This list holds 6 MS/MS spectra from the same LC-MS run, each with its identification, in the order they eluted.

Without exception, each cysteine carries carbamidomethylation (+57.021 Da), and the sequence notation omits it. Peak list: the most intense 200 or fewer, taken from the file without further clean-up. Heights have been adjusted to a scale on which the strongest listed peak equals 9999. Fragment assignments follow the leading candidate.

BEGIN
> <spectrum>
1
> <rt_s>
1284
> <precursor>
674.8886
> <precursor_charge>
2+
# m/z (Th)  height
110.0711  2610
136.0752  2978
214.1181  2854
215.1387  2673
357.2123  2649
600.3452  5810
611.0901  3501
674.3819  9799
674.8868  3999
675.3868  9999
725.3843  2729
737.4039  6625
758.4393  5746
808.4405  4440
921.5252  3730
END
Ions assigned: 600.3452 [y_5], 737.4039 [y_6 +H], 808.4405 [y_7 +A], 921.5252 [y_8 +L], 357.2123 [b_4], 674.8868 [precursor²⁺], 215.1387 [internal LT], 110.0711 [immonium H]
Peptide matches: {"AALTALAHPSLQR": "90%"}
Explained intensity: 46%; Bonds covered: 5 of 12

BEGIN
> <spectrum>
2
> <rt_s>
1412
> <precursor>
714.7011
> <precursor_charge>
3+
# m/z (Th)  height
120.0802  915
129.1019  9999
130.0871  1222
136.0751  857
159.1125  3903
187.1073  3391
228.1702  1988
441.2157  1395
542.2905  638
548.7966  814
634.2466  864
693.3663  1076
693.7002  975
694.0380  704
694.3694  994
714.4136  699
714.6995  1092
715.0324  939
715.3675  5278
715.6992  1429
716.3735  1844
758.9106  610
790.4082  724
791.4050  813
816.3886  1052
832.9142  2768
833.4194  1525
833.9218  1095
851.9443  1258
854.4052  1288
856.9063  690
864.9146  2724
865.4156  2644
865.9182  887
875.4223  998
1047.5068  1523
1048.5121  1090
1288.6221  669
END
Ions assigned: 441.2157 [y_3 +FM(+15.99)K], 854.4052 [y_7], 816.3886 [y_14²⁺], 864.9146 [y_15²⁺ +P], 187.1073 [b_2 +SV], 1047.5068 [b_10], 129.1019 [y_1-H2O], 130.0871 [y_1-NH3], 790.4082 [y_7-CH4SO], 832.9142 [y_15-CH4SO²⁺], 159.1125 [a_2], 693.3663 [precursor-CH4SO³⁺], 714.6995 [precursor³⁺], 228.1702 [internal VK], 634.2466 [internal PNSYGD], 120.0802 [immonium F], 136.0751 [immonium Y], 693.7002 [precursor-CH4SO³⁺ iso1], 694.0380 [precursor-CH4SO³⁺ iso2], 694.3694 [precursor-CH4SO³⁺ iso3], 715.0324 [precursor³⁺ iso1], 833.4194 [y_15-CH4SO²⁺ iso1], 833.9218 [y_15-CH4SO²⁺ iso2], 865.4156 [y_15²⁺ iso1], 865.9182 [y_15²⁺ iso2], 1048.5121 [b_10 iso1]
Peptide matches: {"SVVKPNSYGDIKNLADFM(+15.99)K": "90%"}
Explained intensity: 75%; Bonds covered: 6 of 18

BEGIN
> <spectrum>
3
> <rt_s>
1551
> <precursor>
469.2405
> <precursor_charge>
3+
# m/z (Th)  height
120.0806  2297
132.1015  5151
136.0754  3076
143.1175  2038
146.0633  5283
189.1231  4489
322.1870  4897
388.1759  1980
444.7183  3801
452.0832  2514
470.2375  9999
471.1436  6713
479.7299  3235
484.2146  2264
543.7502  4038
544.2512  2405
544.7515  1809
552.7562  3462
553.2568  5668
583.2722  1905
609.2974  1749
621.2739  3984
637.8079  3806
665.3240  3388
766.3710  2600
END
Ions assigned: 132.1015 [y_1 +L], 189.1231 [y_2 +G], 484.2146 [b_4], 621.2739 [b_5 +H], 388.1759 [b_7²⁺ +PG], 444.7183 [b_8²⁺ +L], 552.7562 [b_10²⁺ +SE], 609.2974 [b_11²⁺ +L], 637.8079 [b_12²⁺ +G], 543.7502 [b_10-H2O²⁺], 544.2512 [b_10-H2O²⁺ iso1], 544.7515 [b_10-H2O²⁺ iso2]
Peptide matches: {"RPDDHPGLSELGL": "99%"}
Explained intensity: 42%; Bonds covered: 7 of 12

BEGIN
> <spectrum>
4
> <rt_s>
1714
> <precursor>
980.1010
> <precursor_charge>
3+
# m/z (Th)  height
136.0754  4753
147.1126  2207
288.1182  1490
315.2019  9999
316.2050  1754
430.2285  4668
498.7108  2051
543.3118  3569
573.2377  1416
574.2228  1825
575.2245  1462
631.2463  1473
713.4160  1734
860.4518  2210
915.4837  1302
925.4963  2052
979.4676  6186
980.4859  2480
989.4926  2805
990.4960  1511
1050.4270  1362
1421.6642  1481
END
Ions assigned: 147.1126 [y_1 +K], 315.2019 [y_3 +PA], 430.2285 [y_4 +D], 543.3118 [y_5 +L], 713.4160 [y_7 +GI], 860.4518 [y_8 +M(+15.99)], 989.4926 [y_9 +E], 1421.6642 [y_13], 925.4963 [y_9-CH4SO], 573.2377 [b_6-H2O], 574.2228 [b_6-NH3], 631.2463 [b_7-NH3], 1050.4270 [b_11-NH3], 288.1182 [internal TGE], 136.0754 [immonium Y], 316.2050 [y_3 iso1], 990.4960 [y_9 iso1]
Peptide matches: {"QGSGNFGYNAATGEYGDM(+15.99)IEM(+15.99)GILDPAK": "90%"}
Explained intensity: 77%; Bonds covered: 8 of 27

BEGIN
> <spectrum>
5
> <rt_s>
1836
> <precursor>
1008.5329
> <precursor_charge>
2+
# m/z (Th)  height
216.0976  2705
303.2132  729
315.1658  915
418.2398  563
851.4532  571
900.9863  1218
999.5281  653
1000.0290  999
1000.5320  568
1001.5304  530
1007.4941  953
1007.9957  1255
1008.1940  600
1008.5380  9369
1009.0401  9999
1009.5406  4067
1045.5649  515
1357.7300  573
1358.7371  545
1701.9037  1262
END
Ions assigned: 303.2132 [y_2 +RK], 418.2398 [y_3 +D], 1357.7300 [y_11], 1701.9037 [y_15], 851.4532 [y_15²⁺], 900.9863 [y_16²⁺ +V], 216.0976 [b_2 +SQ], 315.1658 [b_3 +V], 999.5281 [precursor-H2O²⁺], 1008.5380 [precursor²⁺], 1000.0290 [precursor-H2O²⁺ iso1], 1000.5320 [precursor-H2O²⁺ iso2], 1009.0401 [precursor²⁺ iso1], 1009.5406 [precursor²⁺ iso2], 1358.7371 [y_11 iso1]
Peptide matches: {"SQVSGSIDLNLEELIDRK": "90%"}
Explained intensity: 90%; Bonds covered: 5 of 17

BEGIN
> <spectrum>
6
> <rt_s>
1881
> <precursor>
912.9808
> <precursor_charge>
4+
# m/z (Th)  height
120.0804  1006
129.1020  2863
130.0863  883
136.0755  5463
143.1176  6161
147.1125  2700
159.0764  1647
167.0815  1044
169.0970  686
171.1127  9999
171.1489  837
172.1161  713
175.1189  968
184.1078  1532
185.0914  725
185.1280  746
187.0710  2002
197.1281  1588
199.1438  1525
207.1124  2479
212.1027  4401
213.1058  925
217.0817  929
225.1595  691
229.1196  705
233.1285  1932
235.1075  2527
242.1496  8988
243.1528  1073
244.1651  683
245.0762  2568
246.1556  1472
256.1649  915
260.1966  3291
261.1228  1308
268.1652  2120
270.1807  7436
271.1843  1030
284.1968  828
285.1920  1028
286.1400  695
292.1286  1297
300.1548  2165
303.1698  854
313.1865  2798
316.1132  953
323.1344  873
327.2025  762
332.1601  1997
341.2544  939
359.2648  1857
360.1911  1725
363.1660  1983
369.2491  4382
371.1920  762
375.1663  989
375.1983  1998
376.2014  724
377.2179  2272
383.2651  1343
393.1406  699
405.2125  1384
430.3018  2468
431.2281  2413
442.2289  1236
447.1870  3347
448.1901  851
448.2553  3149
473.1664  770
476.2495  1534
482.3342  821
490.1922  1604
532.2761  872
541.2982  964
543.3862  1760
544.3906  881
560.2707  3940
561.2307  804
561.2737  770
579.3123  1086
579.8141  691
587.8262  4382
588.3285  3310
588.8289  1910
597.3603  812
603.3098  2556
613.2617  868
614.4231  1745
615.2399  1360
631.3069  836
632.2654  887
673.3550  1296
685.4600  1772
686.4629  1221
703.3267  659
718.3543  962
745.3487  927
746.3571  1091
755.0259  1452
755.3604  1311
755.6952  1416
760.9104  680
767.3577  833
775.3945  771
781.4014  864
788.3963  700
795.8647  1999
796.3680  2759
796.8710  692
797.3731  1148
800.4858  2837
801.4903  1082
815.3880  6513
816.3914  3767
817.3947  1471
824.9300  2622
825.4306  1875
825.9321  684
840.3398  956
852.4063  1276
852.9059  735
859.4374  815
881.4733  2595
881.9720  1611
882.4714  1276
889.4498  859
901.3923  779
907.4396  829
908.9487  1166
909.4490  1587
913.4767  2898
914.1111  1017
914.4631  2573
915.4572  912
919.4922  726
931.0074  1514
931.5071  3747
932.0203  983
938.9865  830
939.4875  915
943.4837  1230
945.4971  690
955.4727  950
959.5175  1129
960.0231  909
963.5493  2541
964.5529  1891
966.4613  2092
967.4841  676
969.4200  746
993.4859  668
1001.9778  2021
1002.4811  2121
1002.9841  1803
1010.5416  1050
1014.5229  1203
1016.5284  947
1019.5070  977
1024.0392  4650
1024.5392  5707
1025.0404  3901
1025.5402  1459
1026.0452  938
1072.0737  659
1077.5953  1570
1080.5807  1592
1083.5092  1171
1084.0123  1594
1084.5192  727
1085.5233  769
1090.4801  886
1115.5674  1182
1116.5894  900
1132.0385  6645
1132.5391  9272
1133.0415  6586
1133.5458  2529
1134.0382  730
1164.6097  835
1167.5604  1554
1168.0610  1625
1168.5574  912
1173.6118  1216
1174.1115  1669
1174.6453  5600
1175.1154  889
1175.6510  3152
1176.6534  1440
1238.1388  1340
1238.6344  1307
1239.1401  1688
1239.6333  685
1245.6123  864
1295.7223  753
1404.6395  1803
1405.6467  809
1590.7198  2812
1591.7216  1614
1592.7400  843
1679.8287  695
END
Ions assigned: 147.1125 [y_1 +K], 260.1966 [y_2 +L], 359.2648 [y_3 +V], 430.3018 [y_4 +A], 543.3862 [y_5 +L], 614.4231 [y_6 +A], 685.4600 [y_7 +A], 800.4858 [y_8 +D], 963.5493 [y_9 +Y], 1077.5953 [y_10 +N], 1174.6453 [y_11 +P], 587.8262 [y_11²⁺], 171.1127 [b_2 +AV], 270.1807 [b_3 +V], 369.2491 [b_4 +V], 482.3342 [b_5 +L], 597.3603 [b_6 +D], 955.4727 [b_9 +END], 1295.7223 [b_12 +KVL], 824.9300 [b_15²⁺ +HSE], 881.4733 [b_16²⁺ +L], 931.0074 [b_17²⁺ +V], 959.5175 [b_18²⁺ +G], 1024.0392 [b_19²⁺ +E], 1080.5807 [b_20²⁺ +I], 1173.6118 [b_22²⁺ +AD], 1238.1388 [b_23²⁺ +E], 129.1020 [y_1-H2O], 130.0863 [y_1-NH3], 341.2544 [y_3-H2O], 579.3123 [y_11-NH3²⁺], 1072.0737 [b_20-NH3²⁺], 143.1176 [a_2], 256.1649 [internal AAL], 284.1968 [internal LAV], 286.1400 [internal VGE], 300.1548 [internal GEI], 316.1132 [internal ADE], 327.2025 [internal AALA], 371.1920 [internal GEIA], 375.1663 [internal PNY], 393.1406 [internal NYD], 490.1922 [internal PNYD], 561.2307 [internal PNYDA], 632.2654 [internal PNYDAA], 136.0755 [immonium Y], 172.1161 [b_2 iso1], 271.1843 [b_3 iso1], 544.3906 [y_5 iso1], 579.8141 [y_11-NH3²⁺ iso1], 588.3285 [y_11²⁺ iso1], 588.8289 [y_11²⁺ iso2], 686.4629 [y_7 iso1], 801.4903 [y_8 iso1], 825.4306 [b_15²⁺ iso1], 825.9321 [b_15²⁺ iso2], 881.9720 [b_16²⁺ iso1], 882.4714 [b_16²⁺ iso2], 960.0231 [b_18²⁺ iso1], 964.5529 [y_9 iso1], 1024.5392 [b_19²⁺ iso1], 1025.0404 [b_19²⁺ iso2], 1025.5402 [b_19²⁺ iso3], 1174.1115 [b_22²⁺ iso1], 1175.6510 [y_11 iso1], 1176.6534 [y_11 iso2], 1238.6344 [b_23²⁺ iso1], 1239.1401 [b_23²⁺ iso2], 1239.6333 [b_23²⁺ iso3]
Peptide matches: {"AVVVLDENDKVLHSELVGEIADEPNYDAALAVLK": "99%"}
Explained intensity: 40%; Bonds covered: 25 of 33
Probable second peptide in the scan: GLAYAPYADLIWCETAKPDLDEAR, 3+, precursor 913.44. Ions: 175.1189 [y_1], 242.1496 [b_3], 246.1556 [y_2], 375.1983 [y_3], 405.2125 [b_4], 476.2495 [b_5], 603.3098 [y_5], 815.3880 [y_7], 943.4837 [y_8], 1014.5229 [y_9], 1115.5674 [y_10], 1404.6395 [y_12], 1590.7198 [y_13]

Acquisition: Recorded for this sample: material: biological traces on historical clothing; extract: SDS-PAGE single band, trypsin digest. The peptides result from digestion with trypsin. Acquisition was done on Orbitrap Astral.